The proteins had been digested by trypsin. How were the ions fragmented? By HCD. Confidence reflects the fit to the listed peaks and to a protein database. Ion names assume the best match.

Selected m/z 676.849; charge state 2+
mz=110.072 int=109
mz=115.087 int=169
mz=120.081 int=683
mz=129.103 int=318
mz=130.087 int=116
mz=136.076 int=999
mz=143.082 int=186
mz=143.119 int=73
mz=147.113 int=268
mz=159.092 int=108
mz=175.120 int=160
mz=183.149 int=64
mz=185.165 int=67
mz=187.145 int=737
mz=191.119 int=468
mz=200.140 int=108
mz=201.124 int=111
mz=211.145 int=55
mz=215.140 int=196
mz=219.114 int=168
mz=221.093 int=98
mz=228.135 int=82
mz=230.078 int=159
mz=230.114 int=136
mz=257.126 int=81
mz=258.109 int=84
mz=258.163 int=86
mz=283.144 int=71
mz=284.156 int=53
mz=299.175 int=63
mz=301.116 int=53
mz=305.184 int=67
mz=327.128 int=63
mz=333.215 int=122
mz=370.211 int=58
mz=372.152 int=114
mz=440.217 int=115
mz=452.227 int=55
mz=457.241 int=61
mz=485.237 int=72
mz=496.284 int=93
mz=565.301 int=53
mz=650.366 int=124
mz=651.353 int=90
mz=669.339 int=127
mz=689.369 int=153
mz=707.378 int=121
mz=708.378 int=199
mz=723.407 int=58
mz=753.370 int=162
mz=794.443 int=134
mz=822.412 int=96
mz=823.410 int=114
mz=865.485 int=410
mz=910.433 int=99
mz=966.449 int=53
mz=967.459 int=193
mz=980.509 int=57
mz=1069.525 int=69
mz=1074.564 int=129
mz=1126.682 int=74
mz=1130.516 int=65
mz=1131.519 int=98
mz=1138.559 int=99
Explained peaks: y1-H2O (129.103); y1-NH3 (130.087); y1 (147.113); a2 (187.145); b2 (215.140); b3-H2O (284.156); y5 (565.301); y7-CH4SO (689.369); y7 (753.370); y9 (980.509); y11-CH4SO (1074.564); y11 (1138.559)
Ranked matches:
1. TISANIGMLGTM(ox)K (90%)
Mods: oxidation on M12
Formula: C56H101N15O19S2
Calculated mass: 1351.6840 Da
Bonds covered: 5 of 12
Precursor neutral mass: 1351.683 Da
Looks chimeric with: AADNIAANLYSVK/2 at m/z 675.36, with b2 (143.082); b3 (258.109); y3 (333.215); b4 (372.152); b5 (485.237); y6 (723.407); y7 (794.443); y8 (865.485)